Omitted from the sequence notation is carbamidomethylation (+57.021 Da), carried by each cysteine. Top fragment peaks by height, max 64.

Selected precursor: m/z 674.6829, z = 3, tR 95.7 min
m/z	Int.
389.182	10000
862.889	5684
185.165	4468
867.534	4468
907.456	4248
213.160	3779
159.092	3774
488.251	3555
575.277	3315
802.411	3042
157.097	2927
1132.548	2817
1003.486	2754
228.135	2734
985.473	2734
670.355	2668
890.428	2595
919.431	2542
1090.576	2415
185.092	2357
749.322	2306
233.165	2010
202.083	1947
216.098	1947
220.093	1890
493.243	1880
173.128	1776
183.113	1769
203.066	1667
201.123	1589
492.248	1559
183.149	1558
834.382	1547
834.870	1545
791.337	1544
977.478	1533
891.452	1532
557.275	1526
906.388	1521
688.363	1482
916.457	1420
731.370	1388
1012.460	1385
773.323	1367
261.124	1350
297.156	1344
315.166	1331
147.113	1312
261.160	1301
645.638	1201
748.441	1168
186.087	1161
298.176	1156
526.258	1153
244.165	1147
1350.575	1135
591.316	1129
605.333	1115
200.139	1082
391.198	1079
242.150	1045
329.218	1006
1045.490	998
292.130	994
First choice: AGIYQPNGSSIDTLLTM[Oxidation]PK 90%
Mods: oxidation on M17
Intensity explained: 5%
Bond coverage: 6 of 18
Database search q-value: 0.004
From protein: U3 small nucleolar RNA-associated protein 22 (UTP22, P53254)
Location: 193-211
Fragment assignments:
147.113	y1 +K
244.165	y2 +P
391.198	y3 +M[Oxidation]
492.248	y4 +T
605.333	y5 +L
242.150	b3 +AGI

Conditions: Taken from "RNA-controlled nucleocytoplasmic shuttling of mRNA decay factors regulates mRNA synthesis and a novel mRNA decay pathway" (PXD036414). The sample originates from Saccharomyces cerevisiae. Recorded for this sample: treatment: anti-FLAG pull-down (bait Xrn1-FLAG); extract: SDS-PAGE in-gel tryptic digest. Proteolysis: trypsin. Acquisition: HCD on Q Exactive.